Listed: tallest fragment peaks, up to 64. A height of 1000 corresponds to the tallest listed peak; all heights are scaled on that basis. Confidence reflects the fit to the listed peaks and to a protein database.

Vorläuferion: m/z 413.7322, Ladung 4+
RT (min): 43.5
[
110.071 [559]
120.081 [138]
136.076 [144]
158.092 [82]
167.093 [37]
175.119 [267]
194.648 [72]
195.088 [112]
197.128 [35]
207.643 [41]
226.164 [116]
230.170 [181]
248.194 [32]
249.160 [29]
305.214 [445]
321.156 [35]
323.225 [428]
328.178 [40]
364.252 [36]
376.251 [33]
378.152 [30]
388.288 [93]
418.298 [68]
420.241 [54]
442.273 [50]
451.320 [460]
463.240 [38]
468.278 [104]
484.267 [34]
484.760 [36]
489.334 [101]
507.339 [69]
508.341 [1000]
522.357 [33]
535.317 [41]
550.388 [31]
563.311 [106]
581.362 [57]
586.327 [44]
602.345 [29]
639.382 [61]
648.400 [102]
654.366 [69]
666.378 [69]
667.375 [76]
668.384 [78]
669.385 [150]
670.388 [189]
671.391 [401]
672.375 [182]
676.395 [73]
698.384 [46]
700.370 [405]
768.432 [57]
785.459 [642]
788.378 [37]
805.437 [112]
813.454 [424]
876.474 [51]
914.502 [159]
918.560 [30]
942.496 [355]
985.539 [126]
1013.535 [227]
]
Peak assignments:
m/z 508.341: y2
m/z 785.459: a5
m/z 110.071: immonium H
m/z 451.320: y1
m/z 305.214: intact tag
m/z 813.454: b5
m/z 700.370: b4
m/z 942.496: b6
m/z 1013.535: b7
m/z 672.375: a4
m/z 914.502: a6
m/z 985.539: a7
m/z 226.164: y1++
m/z 639.382: y3
m/z 442.273: b1
m/z 586.327: b3
m/z 463.240: b6-NH3++
Proposed sequence: [+304.2071]-HGSNLEAMGK[+304.2071]
Estimated probability: 99%
PTMs: a TMTpro tag on the N-terminus and a TMTpro tag on K10 | Molecular formula: C58[13C]14H120N16[15N]4O21S | Calculated mass: 1650.9009 Da | Bonds covered: 8 of 9 | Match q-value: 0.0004 | Residues the ladder does not order: G2-S3

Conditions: Taxon: Mus musculus. Recorded for this sample: material: chondrocytes; extract: total protein (unenriched); fraction: 07. Proteins were digested with trypsin. The instrument was Orbitrap Fusion Lumos.